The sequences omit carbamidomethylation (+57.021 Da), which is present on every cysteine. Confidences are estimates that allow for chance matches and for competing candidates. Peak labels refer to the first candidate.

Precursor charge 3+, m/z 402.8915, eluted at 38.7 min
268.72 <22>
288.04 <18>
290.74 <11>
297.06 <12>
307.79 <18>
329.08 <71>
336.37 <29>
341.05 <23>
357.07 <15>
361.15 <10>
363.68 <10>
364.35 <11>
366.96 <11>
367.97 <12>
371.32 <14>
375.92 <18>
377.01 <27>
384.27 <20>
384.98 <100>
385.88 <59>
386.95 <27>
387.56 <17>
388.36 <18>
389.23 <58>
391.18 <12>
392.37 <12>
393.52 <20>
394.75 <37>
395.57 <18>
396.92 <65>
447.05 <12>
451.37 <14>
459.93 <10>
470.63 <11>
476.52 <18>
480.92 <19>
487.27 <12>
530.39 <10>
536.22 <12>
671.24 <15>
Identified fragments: no ion series assigned
Candidate sequences: unknown
Precursor neutral mass: 1205.653 Da

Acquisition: Digestion protease: trypsin. Fragment ions were generated by CID. Low-resolution MS/MS; allow 0.5 m/z on fragment masses.